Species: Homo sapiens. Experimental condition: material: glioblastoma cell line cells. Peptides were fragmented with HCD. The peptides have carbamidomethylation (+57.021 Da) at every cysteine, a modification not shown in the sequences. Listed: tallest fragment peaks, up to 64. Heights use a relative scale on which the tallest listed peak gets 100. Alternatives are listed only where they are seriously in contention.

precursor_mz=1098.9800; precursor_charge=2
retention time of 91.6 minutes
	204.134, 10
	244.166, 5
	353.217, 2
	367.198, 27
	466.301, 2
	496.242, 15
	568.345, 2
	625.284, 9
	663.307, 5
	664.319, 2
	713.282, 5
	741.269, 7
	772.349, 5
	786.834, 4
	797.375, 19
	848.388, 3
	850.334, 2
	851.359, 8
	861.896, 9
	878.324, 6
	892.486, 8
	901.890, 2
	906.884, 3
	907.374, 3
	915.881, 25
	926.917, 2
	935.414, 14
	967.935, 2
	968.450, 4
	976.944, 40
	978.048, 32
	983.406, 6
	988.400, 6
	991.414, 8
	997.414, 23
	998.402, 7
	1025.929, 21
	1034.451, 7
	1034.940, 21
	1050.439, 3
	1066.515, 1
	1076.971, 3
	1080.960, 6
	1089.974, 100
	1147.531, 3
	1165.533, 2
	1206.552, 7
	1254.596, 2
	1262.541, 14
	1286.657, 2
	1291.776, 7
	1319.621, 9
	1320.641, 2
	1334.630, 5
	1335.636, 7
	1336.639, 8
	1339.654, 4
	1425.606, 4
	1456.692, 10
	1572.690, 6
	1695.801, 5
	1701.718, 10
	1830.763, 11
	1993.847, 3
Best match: EDTEEHHLRDYFEEYGK
Estimated probability: 70%
Other possibilities: EDTEEHHLRDYFEQ(+0.98)YGK (20%)
Marked peaks under the best match: 204.134 (y2), 367.198 (y3), 496.242 (y4), 625.284 (y5), 772.349 (y6), 935.414 (y7), 1050.439 (y8), 1206.552 (y9), 1319.621 (y10), 1456.692 (y11), 797.375 (y12 2+), 861.896 (y13 2+), 976.944 (y15 2+), 1034.451 (y16 2+), 741.269 (b6), 878.324 (b7), 991.414 (b8), 1147.531 (b9), 1262.541 (b10), 1425.606 (b11), 1572.690 (b12), 786.834 (b12 2+), 1701.718 (b13), 851.359 (b13 2+), 1830.763 (b14), 915.881 (b14 2+), 1993.847 (b15), 997.414 (b15 2+), 1025.929 (b16 2+), 967.935 (y15-H2O 2+), 906.884 (b14-H2O 2+), 907.374 (b14-NH3 2+), 988.400 (b15-H2O 2+), 850.334 (a7), 1089.974 (p-H2O 2+)